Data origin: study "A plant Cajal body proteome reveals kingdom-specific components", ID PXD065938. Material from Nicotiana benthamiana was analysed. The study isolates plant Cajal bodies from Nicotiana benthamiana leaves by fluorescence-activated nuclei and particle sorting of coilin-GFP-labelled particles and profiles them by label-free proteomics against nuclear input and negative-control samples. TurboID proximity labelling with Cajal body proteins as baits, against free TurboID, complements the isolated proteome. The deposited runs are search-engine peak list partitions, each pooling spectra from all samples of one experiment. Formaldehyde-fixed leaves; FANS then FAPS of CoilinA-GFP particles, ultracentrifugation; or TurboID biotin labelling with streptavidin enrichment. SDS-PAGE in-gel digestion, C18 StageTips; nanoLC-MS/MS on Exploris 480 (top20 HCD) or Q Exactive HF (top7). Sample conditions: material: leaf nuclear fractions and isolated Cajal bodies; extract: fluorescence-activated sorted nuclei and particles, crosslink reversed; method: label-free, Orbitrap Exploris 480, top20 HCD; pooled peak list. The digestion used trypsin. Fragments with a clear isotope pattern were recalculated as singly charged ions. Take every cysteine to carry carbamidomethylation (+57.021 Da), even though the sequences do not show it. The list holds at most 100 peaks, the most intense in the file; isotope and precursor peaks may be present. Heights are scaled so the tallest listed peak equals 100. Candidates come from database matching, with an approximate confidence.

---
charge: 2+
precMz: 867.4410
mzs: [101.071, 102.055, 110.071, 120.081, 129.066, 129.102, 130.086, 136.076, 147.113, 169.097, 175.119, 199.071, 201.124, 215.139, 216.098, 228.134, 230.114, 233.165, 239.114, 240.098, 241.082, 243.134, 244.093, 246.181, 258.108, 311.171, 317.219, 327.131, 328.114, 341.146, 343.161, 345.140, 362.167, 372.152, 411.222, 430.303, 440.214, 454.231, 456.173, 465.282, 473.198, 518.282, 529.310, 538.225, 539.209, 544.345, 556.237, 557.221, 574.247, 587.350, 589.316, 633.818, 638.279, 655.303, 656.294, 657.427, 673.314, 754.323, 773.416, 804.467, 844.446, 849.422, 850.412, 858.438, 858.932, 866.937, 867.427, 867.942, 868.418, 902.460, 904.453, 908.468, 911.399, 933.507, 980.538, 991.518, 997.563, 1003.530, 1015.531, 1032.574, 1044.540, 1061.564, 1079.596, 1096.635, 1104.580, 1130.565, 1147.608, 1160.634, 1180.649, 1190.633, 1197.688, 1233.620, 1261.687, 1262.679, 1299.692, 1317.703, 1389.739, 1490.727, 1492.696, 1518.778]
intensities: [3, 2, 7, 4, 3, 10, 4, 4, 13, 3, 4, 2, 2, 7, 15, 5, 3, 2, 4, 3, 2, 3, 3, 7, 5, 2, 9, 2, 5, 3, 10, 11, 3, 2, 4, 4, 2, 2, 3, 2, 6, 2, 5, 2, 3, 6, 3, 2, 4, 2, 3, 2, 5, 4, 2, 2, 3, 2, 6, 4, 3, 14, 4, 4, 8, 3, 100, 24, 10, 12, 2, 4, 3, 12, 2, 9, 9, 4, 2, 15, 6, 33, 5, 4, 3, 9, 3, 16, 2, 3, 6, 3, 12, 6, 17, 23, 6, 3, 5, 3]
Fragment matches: y9 at 1061.564; y10 at 1160.634; b2 at 216.098; y1 at 147.113; y8 at 933.507; y11 at 1261.687; b3 at 345.140; y1-H2O at 129.102; y9-CH4SO at 997.563; y3 at 317.219; p-NH3(2+) at 858.932; y2 at 246.181; y11-CH4SO at 1197.688; y12 at 1389.739; b4 at 473.198; y5 at 544.345; y9-NH3 at 1044.540; int EQ at 258.108; b3-NH3 at 328.114; int VQ at 228.134; y7 at 804.467; p-H2O(2+) at 858.438; b5 at 574.247; b6-H2O at 655.303; y10-CH4SO at 1096.635; y1-NH3 at 130.086; y4 at 430.303; Imm-Q at 101.071; b5-H2O at 556.237; y13 at 1518.778; int EQ-H2O at 240.098; b4-NH3 at 456.173; int QT at 230.114; b6 at 673.314; int NE at 244.093; b2-NH3 at 199.071; b3-H2O at 327.131; int NEQ at 372.152; y6 at 657.427; b5-NH3 at 557.221; int TV at 201.124; Imm-E at 102.055; b6-NH3 at 656.294
Candidate: TNEQTVQEM[+15.9949]LNLAVK
Reliability: confident
Molecular formula: C72H124N20O27S | Bond coverage: 13 of 14 | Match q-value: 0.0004 | Precursor neutral mass: 1732.867 Da